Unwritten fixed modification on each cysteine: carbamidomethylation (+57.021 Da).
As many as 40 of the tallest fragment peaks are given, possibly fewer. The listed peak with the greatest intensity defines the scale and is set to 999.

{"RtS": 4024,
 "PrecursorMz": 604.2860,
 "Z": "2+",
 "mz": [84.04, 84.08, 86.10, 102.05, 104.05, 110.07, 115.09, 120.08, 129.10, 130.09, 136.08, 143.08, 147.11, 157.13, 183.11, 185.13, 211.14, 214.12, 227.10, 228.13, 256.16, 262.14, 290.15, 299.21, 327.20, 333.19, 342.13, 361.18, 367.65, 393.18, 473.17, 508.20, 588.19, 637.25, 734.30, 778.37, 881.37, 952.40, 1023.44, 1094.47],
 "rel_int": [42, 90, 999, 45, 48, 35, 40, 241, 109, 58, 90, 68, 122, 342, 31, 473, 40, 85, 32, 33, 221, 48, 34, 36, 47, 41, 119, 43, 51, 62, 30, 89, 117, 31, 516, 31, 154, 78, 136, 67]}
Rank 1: IAAAFPEDMDK (0.75)
Ions assigned: 84.04 [imm E-18]; 84.08 [imm K-17]; 86.10 [imm L/I]; 102.05 [imm E]; 104.05 [imm M]; 115.09 [int AA-28]; 120.08 [imm F]; 129.10 [y1-18]; 130.09 [y1-17]; 143.08 [int AA]; 147.11 [y1]; 157.13 [a2]; 185.13 [b2]; 214.12 [int AAA]; 227.10 [int PE]; 256.16 [b3]; 262.14 [y2]; 290.15 [int AAF]; 299.21 [a4]; 327.20 [b4]; 342.13 [int PED]; 361.18 [int AAAF]; 367.65 [y6(2+)]; 393.18 [y3]; 473.17 [int PEDM]; 508.20 [y4]; 588.19 [int PEDMD]; 637.25 [y5]; 734.30 [y6]; 881.37 [y7]; 952.40 [y8]; 1023.44 [y9]; 1094.47 [y10]

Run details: Taxonomy: Sparus aurata. The proteins had been digested by trypsin. Spectra were acquired on Q Exactive.